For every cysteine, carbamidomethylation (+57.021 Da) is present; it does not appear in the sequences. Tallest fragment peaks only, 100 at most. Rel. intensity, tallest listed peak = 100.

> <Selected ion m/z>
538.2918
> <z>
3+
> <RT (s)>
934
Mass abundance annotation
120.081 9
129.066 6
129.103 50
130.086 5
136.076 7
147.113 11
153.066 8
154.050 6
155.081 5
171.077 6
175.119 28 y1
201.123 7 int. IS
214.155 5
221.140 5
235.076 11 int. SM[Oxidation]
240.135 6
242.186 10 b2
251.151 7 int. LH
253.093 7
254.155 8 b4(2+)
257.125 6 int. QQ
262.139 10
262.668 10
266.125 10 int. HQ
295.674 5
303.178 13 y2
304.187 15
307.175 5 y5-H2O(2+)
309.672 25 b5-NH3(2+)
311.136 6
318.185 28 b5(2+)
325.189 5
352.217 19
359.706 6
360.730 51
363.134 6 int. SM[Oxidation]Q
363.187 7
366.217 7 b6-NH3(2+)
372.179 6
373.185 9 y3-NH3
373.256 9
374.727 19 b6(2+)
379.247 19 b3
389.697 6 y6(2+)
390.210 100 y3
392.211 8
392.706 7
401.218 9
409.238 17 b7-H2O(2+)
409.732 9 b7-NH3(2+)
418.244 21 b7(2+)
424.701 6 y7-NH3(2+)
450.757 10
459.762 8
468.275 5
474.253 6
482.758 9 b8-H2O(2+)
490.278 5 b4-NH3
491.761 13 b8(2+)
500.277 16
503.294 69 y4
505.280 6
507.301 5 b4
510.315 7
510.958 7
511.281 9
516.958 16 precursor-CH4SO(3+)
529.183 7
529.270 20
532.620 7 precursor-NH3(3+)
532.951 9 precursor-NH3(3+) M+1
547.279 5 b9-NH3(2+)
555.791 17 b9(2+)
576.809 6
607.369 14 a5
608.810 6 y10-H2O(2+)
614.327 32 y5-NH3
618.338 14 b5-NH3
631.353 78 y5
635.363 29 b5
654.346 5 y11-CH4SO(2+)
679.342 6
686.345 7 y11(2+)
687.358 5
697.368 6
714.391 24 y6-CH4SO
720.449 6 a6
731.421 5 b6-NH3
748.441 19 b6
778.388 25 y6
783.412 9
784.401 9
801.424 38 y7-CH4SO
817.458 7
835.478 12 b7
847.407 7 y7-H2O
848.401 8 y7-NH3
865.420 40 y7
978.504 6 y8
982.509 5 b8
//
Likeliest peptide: KLHQQISM[Oxidation]QLSQR
Estimated probability: 0.99
Formula: C67H117N23O21S
Error: +1.3 ppm
Bonds covered: 11 of 12
Source protein: Phospho-2-dehydro-3-deoxyheptonate aldolase (GPY51_15395, A0A6L9JTS9)
Organism: Photorhabdus laumondii
Observed mass: 1611.854 Da

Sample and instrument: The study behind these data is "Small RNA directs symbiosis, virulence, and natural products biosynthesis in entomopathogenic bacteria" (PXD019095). The sample was obtained from Photorhabdus laumondii. Proteins were cut into peptides with trypsin. Data acquired on Q Exactive.